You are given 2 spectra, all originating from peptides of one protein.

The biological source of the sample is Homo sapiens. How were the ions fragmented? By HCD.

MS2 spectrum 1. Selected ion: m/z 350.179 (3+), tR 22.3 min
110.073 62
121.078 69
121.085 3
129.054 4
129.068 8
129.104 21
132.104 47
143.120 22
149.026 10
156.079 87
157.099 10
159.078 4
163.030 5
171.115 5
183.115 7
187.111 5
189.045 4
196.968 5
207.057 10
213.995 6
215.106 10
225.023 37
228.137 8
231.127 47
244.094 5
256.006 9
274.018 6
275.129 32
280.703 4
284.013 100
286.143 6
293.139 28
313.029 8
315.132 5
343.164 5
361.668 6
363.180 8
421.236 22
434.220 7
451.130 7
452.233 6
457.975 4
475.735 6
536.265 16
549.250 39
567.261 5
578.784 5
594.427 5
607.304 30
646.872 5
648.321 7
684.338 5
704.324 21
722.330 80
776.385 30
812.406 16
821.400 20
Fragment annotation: 156.079 y(1), 293.139 y(2), 421.236 y(3), 536.265 y(4), 607.304 y(5), 722.330 y(6), 361.668 y(6)²⁺, 821.400 y(7), 157.099 b(2), 228.137 b(3), 275.129 y(2)-H2O, 704.324 y(6)-H2O, 129.104 a(2), 286.143 int. AVD, 343.164 int. GAVD, 452.233 int. ADKH, 110.073 imm. H
First choice: VGAVDADKHH - firm, 99%

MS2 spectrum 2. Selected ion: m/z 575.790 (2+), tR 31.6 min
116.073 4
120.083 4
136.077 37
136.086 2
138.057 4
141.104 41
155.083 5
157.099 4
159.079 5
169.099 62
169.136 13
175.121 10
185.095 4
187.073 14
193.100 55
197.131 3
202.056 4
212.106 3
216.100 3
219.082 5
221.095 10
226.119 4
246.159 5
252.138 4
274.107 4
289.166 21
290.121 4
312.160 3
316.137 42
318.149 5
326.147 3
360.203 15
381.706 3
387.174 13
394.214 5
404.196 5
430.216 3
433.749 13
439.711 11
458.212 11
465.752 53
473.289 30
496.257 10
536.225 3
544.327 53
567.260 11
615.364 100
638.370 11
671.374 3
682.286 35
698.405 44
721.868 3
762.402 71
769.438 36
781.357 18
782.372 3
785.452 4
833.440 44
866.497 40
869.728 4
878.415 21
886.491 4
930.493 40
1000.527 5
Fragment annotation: 175.121 y(1), 246.159 y(2), 360.203 y(3), 473.289 y(4), 544.327 y(5), 615.364 y(6), 762.402 y(7), 381.706 y(7)²⁺, 833.440 y(8), 930.493 y(9), 465.752 y(9)²⁺, 221.095 b(2), 318.149 b(3), 536.225 b(5), 698.405 y(7)-CH4SO, 769.438 y(8)-CH4SO, 866.497 y(9)-CH4SO, 433.749 y(9)-CH4SO²⁺, 193.100 a(2), 141.104 int. PA-CO, 169.099 int. PA, 219.082 int. AM[Oxidation], 290.121 int. AM[Oxidation]A, 316.137 int. PAM[Oxidation], 387.174 int. PAM[Oxidation]A, 458.212 int. PAM[Oxidation]AA, 136.077 imm. Y
First choice: GYPAM[Oxidation]AAINAR - firm, 99%

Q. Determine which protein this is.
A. Protein disulfide-isomerase A6 (PDIA6, Q15084).

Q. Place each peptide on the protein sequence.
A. VGAVDADKHH (78-87), GYPAMAAINAR (355-365).

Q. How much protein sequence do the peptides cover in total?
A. Out of 440 residues, 21; that is 5%.